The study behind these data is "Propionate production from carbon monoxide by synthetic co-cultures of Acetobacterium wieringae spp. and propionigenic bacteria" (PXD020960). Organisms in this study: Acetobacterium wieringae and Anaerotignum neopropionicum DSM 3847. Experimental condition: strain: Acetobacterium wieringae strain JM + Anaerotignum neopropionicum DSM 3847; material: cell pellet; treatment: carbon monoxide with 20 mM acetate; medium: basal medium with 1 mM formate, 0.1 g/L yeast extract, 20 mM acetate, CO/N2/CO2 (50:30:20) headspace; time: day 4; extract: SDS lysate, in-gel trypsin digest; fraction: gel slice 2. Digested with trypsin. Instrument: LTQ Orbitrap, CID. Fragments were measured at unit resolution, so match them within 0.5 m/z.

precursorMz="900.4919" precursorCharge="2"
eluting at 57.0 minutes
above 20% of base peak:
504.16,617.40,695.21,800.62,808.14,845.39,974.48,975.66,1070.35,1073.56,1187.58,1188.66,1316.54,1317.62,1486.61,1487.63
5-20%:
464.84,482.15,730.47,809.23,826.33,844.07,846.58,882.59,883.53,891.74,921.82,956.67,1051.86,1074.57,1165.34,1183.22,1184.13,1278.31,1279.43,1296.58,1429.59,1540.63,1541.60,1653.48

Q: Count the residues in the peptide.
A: It contains 16 residues.

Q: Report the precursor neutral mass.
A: The value is 1798.969 Da, the product of (m/z − 1.00728) and 2.

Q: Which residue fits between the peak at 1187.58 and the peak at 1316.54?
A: Observed difference: 128.96. Matching residue: glutamate (E). Residue mass: 129.04.

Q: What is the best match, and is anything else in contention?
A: ISIGLENVEDIIEDLK - very strong, 99%

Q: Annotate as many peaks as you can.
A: 504.16 y4, 617.40 y5, 730.47 y6, 800.62 y14++, 826.33 b8, 844.07 y15++, 845.39 y7, 846.58 y7 M+1, 974.48 y8, 975.66 y8 M+1, 1070.35 b10, 1073.56 y9, 1074.57 y9 M+1, 1187.58 y10, 1188.66 y10 M+1, 1296.58 b12, 1316.54 y11, 1317.62 y11 M+1, 1429.59 y12, 1486.61 y13, 1487.63 y13 M+1, 1540.63 b14, 1541.60 b14 M+1

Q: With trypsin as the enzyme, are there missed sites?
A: The peptide contains none.

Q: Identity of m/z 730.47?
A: The annotation at m/z 730.47 is y6, which stands for the last 6 residues (IIEDLK), charge 1+.

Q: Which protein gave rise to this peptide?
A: L-methionine gamma-lyase (mdeA_2, A0A136WBI1, Anaerotignum neopropionicum), residues 376 to 391.

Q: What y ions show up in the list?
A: y4, y5, y6, y7, y8, y9, y10, y11, y12, y13, y14 and y15.